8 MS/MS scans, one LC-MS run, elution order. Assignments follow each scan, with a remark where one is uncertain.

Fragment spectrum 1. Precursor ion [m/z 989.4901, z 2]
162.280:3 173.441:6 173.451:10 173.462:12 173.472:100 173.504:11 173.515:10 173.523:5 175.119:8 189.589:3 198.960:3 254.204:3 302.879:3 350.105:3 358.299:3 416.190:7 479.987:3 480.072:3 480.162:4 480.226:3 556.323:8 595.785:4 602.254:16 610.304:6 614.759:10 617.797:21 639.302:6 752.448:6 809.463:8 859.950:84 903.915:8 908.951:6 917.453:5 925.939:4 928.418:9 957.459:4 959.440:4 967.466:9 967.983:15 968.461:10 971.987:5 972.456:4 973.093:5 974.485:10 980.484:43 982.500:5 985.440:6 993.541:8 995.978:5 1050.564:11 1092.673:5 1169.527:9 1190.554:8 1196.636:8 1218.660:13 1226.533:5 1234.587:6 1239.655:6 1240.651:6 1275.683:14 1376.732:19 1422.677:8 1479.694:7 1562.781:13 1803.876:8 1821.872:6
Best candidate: SGDRGETGPAGP[Oxidation]AGPVGPVGAR
Estimated confidence: favoured, 75%
Fragment assignments: [(859.95, "y19++"), (980.48, "prec-H2O++"), (1376.73, "y16"), (602.25, "b6"), (1275.68, "y15"), (1218.66, "y14"), (1562.78, "y18"), (1050.56, "y12"), (1169.53, "b13"), (928.42, "b10"), (809.46, "y9"), (1422.68, "b16"), (993.54, "y11"), (556.32, "y6"), (175.12, "y1"), (1803.88, "b21"), (416.19, "b4"), (1479.69, "b17"), (908.95, "y20-NH3++"), (752.45, "y8"), (985.44, "b11"), (917.45, "y20++"), (1226.53, "b14")]

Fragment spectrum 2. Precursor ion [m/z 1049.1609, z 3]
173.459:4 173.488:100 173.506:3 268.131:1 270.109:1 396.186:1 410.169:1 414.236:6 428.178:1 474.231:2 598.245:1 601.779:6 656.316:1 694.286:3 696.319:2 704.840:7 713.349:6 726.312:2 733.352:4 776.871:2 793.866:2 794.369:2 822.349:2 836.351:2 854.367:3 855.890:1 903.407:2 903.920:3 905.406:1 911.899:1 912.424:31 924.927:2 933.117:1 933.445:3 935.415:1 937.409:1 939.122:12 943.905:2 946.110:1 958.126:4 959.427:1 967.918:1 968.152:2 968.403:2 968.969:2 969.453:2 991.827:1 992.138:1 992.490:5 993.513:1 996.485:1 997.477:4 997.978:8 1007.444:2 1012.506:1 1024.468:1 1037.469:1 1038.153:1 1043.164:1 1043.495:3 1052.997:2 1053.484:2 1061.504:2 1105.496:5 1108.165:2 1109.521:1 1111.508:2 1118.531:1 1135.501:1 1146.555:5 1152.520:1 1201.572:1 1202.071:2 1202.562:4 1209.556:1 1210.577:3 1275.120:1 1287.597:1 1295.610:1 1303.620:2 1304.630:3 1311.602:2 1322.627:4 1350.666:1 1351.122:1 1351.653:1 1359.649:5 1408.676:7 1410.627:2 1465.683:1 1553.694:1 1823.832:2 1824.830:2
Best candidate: GDTGPP[Oxidation]GQQGLQGLP[Oxidation]GTSGPP[Oxidation]GENGKP[Oxidation]GEP[Oxidation]GPK
Estimated confidence: favoured, 65%
Fragment assignments: [(912.42, "y19++"), (997.98, "y21++ 13C"), (704.84, "y14++"), (1408.68, "y14"), (713.35, "y7"), (414.24, "y4"), (1146.56, "y24++"), (1359.65, "y28++"), (997.48, "y21++"), (733.35, "y15++"), (1322.63, "b14"), (1202.56, "y25-NH3++ 13C"), (958.13, "y30+++"), (1043.50, "prec-NH3+++"), (1210.58, "y25++"), (903.92, "y19-NH3++"), (854.37, "b9"), (1304.63, "b14-H2O"), (776.87, "y16++"), (1202.07, "y25-NH3++"), (1824.83, "y19 13C"), (1061.50, "y22++"), (726.31, "b8"), (1311.60, "y13"), (1823.83, "y19"), (1053.00, "y22-NH3++"), (1007.44, "b11-NH3"), (968.97, "y20++"), (696.32, "y7-NH3"), (903.41, "y19-H2O++"), (836.35, "b9-H2O"), (656.32, "y13++"), (428.18, "b5"), (1024.47, "b11"), (1135.50, "b12-NH3"), (1012.51, "y10"), (1152.52, "b12"), (1465.68, "y15"), (410.17, "b5-H2O"), (1201.57, "y25-H2O++"), (396.19, "internal PP[Oxidation]GQ"), (1043.16, "prec-H2O+++"), (1351.12, "y28-NH3++"), (268.13, "internal GPP[Oxidation]"), (1109.52, "y23-NH3++"), (1350.67, "y28-H2O++"), (1209.56, "b13"), (598.25, "b7"), (855.89, "y18++")]

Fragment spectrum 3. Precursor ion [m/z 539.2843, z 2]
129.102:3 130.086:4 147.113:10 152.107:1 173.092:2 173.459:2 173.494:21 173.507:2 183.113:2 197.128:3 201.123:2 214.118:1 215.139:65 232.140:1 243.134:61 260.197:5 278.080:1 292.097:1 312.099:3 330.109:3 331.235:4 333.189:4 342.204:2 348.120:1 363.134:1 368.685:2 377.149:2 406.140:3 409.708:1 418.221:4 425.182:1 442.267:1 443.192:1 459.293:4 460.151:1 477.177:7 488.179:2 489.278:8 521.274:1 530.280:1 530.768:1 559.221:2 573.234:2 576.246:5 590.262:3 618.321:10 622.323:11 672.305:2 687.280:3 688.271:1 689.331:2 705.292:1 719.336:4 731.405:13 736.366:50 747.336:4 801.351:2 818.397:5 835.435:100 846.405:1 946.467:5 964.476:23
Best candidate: LEVNM[Dioxidation]QALK
Estimated confidence: probable, 90%
Fragment assignments: [(835.44, "y7"), (215.14, "a2"), (243.13, "b2"), (736.37, "y6"), (964.48, "y8"), (622.32, "y5"), (147.11, "y1"), (477.18, "internal NM[Dioxidation]QA"), (946.47, "y8-H2O"), (260.20, "y2"), (459.29, "y4"), (719.34, "y6-NH3"), (331.24, "y3"), (747.34, "b6"), (130.09, "y1-NH3"), (418.22, "y7++"), (129.10, "y1-H2O"), (406.14, "internal NM[Dioxidation]Q"), (342.20, "b3"), (368.69, "y6++"), (377.15, "internal VNM[Dioxidation]"), (801.35, "b7-NH3"), (292.10, "internal M[Dioxidation]Q"), (530.28, "prec-H2O++"), (442.27, "y4-NH3"), (278.08, "internal NM[Dioxidation]"), (363.13, "internal M[Dioxidation]QA"), (214.12, "internal VN"), (530.77, "prec-NH3++"), (409.71, "y7-NH3++")]

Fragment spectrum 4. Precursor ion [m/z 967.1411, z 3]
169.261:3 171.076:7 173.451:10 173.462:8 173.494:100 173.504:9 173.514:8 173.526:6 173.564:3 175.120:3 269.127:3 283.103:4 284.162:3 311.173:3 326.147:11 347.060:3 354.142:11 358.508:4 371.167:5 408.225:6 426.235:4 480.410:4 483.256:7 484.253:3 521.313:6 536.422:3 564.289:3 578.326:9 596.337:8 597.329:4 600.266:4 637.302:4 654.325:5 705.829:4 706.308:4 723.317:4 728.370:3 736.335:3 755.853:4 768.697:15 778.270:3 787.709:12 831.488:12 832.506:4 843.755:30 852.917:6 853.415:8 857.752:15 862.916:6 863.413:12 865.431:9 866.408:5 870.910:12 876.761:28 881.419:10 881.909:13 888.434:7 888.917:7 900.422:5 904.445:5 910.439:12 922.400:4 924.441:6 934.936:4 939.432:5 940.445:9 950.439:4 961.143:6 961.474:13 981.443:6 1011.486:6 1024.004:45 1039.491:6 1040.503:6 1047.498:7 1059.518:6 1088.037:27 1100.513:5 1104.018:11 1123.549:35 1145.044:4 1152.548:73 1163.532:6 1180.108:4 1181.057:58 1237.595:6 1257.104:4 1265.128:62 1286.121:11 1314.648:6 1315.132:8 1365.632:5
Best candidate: unknown

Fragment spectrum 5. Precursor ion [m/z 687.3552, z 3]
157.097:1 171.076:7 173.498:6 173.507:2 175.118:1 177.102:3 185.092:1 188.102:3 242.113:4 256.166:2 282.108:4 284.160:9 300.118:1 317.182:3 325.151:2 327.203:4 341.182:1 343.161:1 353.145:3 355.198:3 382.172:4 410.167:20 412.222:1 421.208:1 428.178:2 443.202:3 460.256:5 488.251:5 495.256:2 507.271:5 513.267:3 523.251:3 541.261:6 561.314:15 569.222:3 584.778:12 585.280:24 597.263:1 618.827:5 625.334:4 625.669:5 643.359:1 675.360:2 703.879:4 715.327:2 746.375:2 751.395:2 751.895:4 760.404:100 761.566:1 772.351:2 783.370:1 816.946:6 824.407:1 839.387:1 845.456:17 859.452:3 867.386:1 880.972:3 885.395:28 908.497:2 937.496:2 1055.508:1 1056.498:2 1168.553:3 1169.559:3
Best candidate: EGP[Oxidation]AGLP[Oxidation]GIDGRP[Oxidation]GPIGPAGAR
Estimated confidence: favoured, 65%
Fragment assignments: [(760.40, "y16++"), (410.17, "b5-H2O"), (845.46, "y18++"), (561.31, "y12++"), (284.16, "internal GLP[Oxidation]"), (171.08, "internal GP[Oxidation]"), (816.95, "y17++"), (541.26, "b6"), (625.67, "y20+++ 13C"), (618.83, "y13++"), (282.11, "b3-H2O"), (625.33, "y20+++"), (751.90, "y16-NH3++"), (703.88, "y15++"), (242.11, "internal GP[Oxidation]A"), (513.27, "a6"), (355.20, "internal P[Oxidation]AGL"), (353.15, "b4-H2O"), (523.25, "b6-H2O"), (880.97, "y19++"), (908.50, "y10"), (751.40, "y16-H2O++"), (937.50, "y20++"), (428.18, "b5"), (157.10, "internal P[Oxidation]A-CO"), (343.16, "internal GIDG"), (175.12, "y1"), (824.41, "b9"), (341.18, "internal GLP[Oxidation]G"), (300.12, "b3"), (185.09, "internal P[Oxidation]A")]

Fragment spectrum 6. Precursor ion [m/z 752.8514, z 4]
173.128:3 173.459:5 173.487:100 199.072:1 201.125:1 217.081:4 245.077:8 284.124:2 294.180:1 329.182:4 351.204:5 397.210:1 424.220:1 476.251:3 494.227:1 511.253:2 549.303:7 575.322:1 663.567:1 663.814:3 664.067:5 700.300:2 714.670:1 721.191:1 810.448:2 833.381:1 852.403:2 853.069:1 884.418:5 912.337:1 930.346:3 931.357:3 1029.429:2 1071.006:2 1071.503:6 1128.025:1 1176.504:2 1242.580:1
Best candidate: DELPADLNPLEHDFVEDKEVC[Trioxidation]KNYK
Estimated confidence: outside chance, 30%
Fragment assignments: [(245.08, "b2"), (884.42, "y22+++"), (217.08, "a2"), (663.81, "b12-H2O++"), (1071.01, "y17++"), (424.22, "y3"), (663.57, "y22++++"), (1128.03, "y18++")]

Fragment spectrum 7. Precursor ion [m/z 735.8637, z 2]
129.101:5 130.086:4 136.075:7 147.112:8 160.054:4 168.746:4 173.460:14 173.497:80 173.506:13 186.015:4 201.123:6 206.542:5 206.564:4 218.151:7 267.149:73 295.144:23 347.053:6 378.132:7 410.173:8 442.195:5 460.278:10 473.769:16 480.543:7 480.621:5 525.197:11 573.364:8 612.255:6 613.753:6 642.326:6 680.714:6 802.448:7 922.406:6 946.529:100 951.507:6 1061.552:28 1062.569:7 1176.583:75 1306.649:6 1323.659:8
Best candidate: FFDDP[Oxidation]M[Oxidation]LLELAK
Estimated confidence: favoured, 75%
Fragment assignments: [(946.53, "y8"), (1176.58, "y10"), (267.15, "a2"), (1061.55, "y9"), (295.14, "b2"), (473.77, "y8++"), (525.20, "b4"), (460.28, "y4"), (147.11, "y1"), (573.36, "y5"), (410.17, "b3"), (1323.66, "y11"), (218.15, "y2"), (378.13, "internal FDD"), (201.12, "y2-NH3"), (1306.65, "y11-NH3"), (129.10, "y1-H2O"), (130.09, "y1-NH3")]

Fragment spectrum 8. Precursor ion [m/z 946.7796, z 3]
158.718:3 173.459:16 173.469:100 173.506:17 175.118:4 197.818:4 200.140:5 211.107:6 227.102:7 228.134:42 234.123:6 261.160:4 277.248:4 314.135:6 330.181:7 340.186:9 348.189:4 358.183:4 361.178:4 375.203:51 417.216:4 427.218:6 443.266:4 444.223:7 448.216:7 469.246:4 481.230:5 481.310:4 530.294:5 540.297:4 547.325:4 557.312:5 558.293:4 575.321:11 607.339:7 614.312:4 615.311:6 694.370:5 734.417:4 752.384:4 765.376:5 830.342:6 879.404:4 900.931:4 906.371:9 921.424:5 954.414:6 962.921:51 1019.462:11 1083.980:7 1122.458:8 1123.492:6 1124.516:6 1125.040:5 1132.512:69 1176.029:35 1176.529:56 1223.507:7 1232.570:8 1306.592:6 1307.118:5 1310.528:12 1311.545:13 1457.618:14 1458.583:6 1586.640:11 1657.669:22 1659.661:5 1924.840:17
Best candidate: LNFLSPELPAVAEFSTSETM[Dioxidation]GHSADR
Estimated confidence: probable, 85%
Fragment assignments: [(1132.51, "y21++"), (1176.53, "y22++ 13C"), (375.20, "b3"), (962.92, "y18++"), (228.13, "b2"), (1176.03, "y22++"), (1657.67, "y15"), (1924.84, "y18"), (1310.53, "y12"), (1019.46, "y19++"), (1586.64, "y14"), (575.32, "b5"), (340.19, "internal PEL"), (906.37, "y8"), (1232.57, "y23++"), (1122.46, "y10"), (1223.51, "y11"), (448.22, "y4"), (330.18, "internal FLS-H2O"), (1083.98, "y20++"), (227.10, "internal PE"), (954.41, "y18-NH3++"), (314.14, "internal SPE"), (427.22, "internal LSPE"), (211.11, "b2-NH3"), (1123.49, "y21-H2O++"), (615.31, "internal PAVAEF"), (200.14, "a2"), (557.31, "b5-H2O"), (558.29, "b5-NH3"), (175.12, "y1"), (261.16, "internal FL"), (348.19, "internal FLS"), (547.33, "a5"), (361.18, "y3")]

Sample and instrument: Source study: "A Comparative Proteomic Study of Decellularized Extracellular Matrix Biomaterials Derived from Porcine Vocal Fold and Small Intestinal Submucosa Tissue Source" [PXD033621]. In terms of species, the sample is from Sus scrofa. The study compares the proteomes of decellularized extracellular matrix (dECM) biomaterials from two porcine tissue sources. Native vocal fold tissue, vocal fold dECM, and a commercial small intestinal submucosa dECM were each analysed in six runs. Recorded for this sample: material: small intestinal submucosa; treatment: decellularized (commercial). The protease used was trypsin. What were the spectra measured on? Orbitrap Fusion.